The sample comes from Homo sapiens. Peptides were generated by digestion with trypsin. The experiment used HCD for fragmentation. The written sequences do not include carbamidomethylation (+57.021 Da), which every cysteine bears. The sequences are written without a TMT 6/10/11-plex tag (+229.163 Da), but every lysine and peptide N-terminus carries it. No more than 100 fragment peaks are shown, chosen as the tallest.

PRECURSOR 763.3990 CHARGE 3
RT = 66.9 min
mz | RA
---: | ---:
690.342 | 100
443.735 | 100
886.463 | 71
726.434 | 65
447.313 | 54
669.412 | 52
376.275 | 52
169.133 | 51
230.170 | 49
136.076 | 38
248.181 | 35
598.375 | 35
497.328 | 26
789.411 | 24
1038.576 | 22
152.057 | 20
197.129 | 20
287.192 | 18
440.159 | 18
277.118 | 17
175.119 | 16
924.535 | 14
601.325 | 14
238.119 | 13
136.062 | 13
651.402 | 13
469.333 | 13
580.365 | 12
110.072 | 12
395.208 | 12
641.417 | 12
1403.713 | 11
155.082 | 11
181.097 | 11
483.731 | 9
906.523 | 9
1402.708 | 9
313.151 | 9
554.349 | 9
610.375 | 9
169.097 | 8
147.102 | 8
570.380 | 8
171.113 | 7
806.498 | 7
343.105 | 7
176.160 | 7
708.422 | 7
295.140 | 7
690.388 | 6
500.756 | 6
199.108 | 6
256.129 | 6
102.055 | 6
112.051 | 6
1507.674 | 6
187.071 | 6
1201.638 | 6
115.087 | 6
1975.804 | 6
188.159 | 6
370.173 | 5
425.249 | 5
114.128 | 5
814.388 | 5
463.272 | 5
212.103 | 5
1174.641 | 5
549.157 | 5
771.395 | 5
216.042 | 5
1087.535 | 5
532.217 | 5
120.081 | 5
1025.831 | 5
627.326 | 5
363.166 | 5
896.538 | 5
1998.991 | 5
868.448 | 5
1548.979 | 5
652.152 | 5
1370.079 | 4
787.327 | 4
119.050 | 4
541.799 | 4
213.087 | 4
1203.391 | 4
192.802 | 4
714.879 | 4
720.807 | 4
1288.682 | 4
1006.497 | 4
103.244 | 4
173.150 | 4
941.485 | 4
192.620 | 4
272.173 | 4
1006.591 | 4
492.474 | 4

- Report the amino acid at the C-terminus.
  Residue: lysine (K).

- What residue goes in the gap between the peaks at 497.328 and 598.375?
  The gap comes to 101.047. The residue that fits is threonine (T), residue mass 101.048.

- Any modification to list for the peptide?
  Modified: yes (phosphorylation on Y15).

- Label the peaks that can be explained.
  y1 376.275, y2 447.313, y3 690.342, y4 789.411, y4++ 395.208, y5 886.463, y5++ 443.735, y6++ 500.756, y7 1087.535, b1 287.192, b3 497.328, b4 598.375, b5 669.412, b6 726.434, b8 924.535, b9 1038.576, b10 1201.638, b11 1288.682, b12 1402.708, y4-H2O 771.395, b4-H2O 580.365, b5-H2O 651.402, b6-H2O 708.422, b8-H2O 906.523, a3 469.333, a4 570.380, a5 641.417, a8 896.538, internal-GP 155.082, internal-PV-CO 169.133, internal-PT-CO 171.113, internal-PT-H2O 181.097, internal-PV 197.129, internal-PT 199.108, internal-NP 212.103, internal-GPT-H2O 238.119, internal-GPT 256.129, internal-PTN-H2O 295.140, internal-PTN 313.151, internal-VY[Phospho] 343.105, internal-GPTN 370.173, internal-PVY[Phospho] 440.159, immonium Y 136.076, immonium Y(ph) 216.042, intact tag 230.170, b12 isotope 1403.713

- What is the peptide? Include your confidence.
  GPLTAGPTNYSNPVY[Phospho]AK 99%

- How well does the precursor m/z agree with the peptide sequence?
  Taking 763.3958 as the calculated m/z, the error equals +4.2 ppm.

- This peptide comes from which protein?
  Low-density lipoprotein receptor-related protein 1B (LRP1B, Q9NZR2), residues 4548 to 4564.

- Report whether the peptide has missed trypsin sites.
  No site was missed.